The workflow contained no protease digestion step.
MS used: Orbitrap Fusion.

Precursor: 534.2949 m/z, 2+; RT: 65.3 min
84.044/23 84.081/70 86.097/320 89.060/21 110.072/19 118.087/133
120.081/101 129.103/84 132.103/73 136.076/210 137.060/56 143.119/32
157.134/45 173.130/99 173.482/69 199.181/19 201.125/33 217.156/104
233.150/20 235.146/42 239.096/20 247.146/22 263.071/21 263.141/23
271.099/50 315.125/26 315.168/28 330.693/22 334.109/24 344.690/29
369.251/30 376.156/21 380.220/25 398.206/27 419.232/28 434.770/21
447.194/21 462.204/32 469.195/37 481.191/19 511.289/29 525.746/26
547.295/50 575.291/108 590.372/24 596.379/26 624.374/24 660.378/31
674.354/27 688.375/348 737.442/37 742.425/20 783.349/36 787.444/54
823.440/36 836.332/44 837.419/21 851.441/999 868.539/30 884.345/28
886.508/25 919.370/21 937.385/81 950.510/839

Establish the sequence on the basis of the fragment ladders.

The precursor ion at m/z 534.2949 carries charge 2+, so its neutral mass is 1066.575 Da.

y series (read from the C-terminus; start 19.018, water plus a proton):
y1 118.087: +99.069 = V
y2 217.156: +99.069 = V
y3 380.220: +163.064 = Y
Last y ion to whole peptide (MH+): 687.36 = a stretch that the mass alone does not identify

b series read N-terminus first; origin at a proton (1.007):
b? 315.168: +314.161 = tentatively K + W, order unknown
b? 462.204: +147.036 = M(+15.99)
b? 575.291: +113.087 = L/I
b? 688.375: +113.084 = L/I
b? 851.441: +163.066 = Y
b? 950.510: +99.069 = V
Remaining mass between the last b ion and MH+ - H2O: 99.06 = V

Result: {314.161}M(ox)LLYVV, incomplete where a mass is shown. L = Leu or Ile.

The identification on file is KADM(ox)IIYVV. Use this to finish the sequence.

The gap of 314.161 is KAD, calculated 314.159.
Total: 1066.573 Da calculated, 1066.575 Da from the precursor.

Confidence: firm
Peaks accounted for: 84.081 -> imm. K-NH3 | 86.097 -> imm. L/I | 118.087 -> y1 | 136.076 -> imm. Y | 217.156 -> y2 | 235.146 -> YV-CO internal | 263.071 -> DM(ox) internal | 263.141 -> YV internal | 315.168 -> b3 | 334.109 -> ADM(ox) internal | 344.690 -> b6^2 | 376.156 -> DM(ox)I internal | 380.220 -> y3 | 398.206 -> b4-CH4SO | 447.194 -> ADM(ox)I internal | 462.204 -> b4 | 511.289 -> b5-CH4SO | 547.295 -> a5 | 575.291 -> b5 | 624.374 -> b6-CH4SO | 660.378 -> a6 | 688.375 -> b6 | 787.444 -> b7-CH4SO | 823.440 -> a7 | 851.441 -> b7 | 886.508 -> b8-CH4SO | 950.510 -> b8